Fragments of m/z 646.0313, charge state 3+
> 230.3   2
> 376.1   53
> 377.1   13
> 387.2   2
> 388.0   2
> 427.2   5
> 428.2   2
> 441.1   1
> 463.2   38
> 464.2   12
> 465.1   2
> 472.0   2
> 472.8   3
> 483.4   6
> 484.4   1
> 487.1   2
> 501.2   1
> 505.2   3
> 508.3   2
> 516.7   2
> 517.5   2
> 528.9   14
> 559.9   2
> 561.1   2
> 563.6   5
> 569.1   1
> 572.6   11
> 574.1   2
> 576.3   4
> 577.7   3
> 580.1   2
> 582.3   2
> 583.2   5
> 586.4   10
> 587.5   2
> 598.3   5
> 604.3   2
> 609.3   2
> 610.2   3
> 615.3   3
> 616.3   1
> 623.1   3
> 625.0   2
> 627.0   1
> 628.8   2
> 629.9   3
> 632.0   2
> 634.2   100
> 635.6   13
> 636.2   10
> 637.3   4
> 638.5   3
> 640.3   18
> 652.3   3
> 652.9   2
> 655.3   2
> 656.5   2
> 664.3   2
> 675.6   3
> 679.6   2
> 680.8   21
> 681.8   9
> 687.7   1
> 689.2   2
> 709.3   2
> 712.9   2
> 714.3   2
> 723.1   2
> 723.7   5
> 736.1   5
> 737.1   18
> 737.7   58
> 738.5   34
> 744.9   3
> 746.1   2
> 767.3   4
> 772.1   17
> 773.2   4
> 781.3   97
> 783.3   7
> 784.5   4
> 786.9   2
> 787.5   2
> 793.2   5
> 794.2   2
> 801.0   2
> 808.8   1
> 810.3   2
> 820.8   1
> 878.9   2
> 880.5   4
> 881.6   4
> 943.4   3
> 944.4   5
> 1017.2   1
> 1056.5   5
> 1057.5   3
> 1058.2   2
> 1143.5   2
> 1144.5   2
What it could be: {"[TMT6plex]-QIQLAC[Carbamidomethyl]LSC[Carbamidomethyl]GLSK[TMT6plex]": "secure, 99%"}
Modifications: a TMT 6/10/11-plex tag on the N-terminus, carbamidomethylation on C6, carbamidomethylation on C9 and a TMT 6/10/11-plex tag on K13 | Elemental formula: C77[13C]8H148N20[15N]2O24S2 | Calculated monoisotopic mass: 1935.0687 Da | Mass error: +1.7 ppm | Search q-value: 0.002 | Measured neutral mass: 1935.072 Da
Annotated peaks: 376.1 = y1; 377.1 = y1 iso1; 463.2 = y2; 464.2 = y2 iso1; 528.9 = b7++; 572.6 = b8++; 576.3 = y3; 582.3 = b3-NH3; 615.3 = y4-H2O; 616.3 = y4-H2O iso1; 640.3 = parent-H2O+++; 652.3 = b9++; 680.8 = b10++; 737.7 = b11++; 772.1 = b12-H2O++; 781.3 = b12++; 783.3 = b5; 784.5 = b5 iso1; 793.2 = y5; 794.2 = y5 iso1; 880.5 = y6; 943.4 = b6; 1056.5 = b7; 1057.5 = b7 iso1

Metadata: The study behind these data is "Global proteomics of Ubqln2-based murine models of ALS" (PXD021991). Species listed for the study: Homo sapiens and Mus musculus. Experimental condition: material: hippocampus; tmt channels: Ubqln2 knockout and wild type littermates mixed; method: TMT10-plex SPS-MS3, Orbitrap Fusion; fraction: 6. Proteolytic enzyme: trypsin. Fragmentation: CID. Fragment m/z values are accurate only to about 0.5.